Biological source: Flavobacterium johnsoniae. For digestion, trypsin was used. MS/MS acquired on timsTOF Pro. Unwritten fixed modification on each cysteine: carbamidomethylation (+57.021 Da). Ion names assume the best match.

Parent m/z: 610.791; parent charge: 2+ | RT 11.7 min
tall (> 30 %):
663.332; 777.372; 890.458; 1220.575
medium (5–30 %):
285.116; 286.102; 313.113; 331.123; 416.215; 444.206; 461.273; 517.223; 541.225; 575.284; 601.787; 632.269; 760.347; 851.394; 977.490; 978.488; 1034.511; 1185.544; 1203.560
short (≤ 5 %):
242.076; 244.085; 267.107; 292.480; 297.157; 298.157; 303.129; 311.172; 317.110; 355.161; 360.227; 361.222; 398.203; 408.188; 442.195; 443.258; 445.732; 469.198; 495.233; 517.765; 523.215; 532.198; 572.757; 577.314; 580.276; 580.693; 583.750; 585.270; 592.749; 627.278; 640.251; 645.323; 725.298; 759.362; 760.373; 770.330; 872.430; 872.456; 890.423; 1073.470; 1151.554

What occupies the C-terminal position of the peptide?
Lysine, symbol K.

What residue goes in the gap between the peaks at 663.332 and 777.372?
That is a gap of 114.040, so it matches asparagine (N) (residue mass 114.043).

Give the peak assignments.
a4+ (303.129) | b4-H2O+ (313.113) | int(NSD) (317.110) | b4+ (331.123) | y3+ (360.227) | a5+ (416.215) | y4-H2O+ (443.258) | b5+ (444.206) | y8++ (445.732) | y4+ (461.273) | y10++ (517.765) | b6-NH3+ (541.225) | p-H2O++ (601.787) | b7-H2O+ (627.278) | y6-H2O+ (645.323) | y6+ (663.332) | y7-H2O+ (759.362) | y7-NH3+ (760.347) | y7+ (777.372) | y8-H2O+ (872.456) | y8+ (890.458) | y9+ (977.490) | y10+ (1034.511) | p+ (1220.575)

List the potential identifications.
ADGSLNSDTNVK
Confidence: 0.99

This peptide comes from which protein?
Iron complex outermembrane recepter protein (SAMN05444388_10520, A0A1M5NI94), residues 561 to 572.

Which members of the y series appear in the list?
y3, y4, y6, y7, y8, y9 and y10.

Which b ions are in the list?
b4 and b5.

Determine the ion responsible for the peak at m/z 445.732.
The ion y8++ gives the peak at m/z 445.732; it corresponds to the last 8 residues (LNSDTNVK), charge 2+.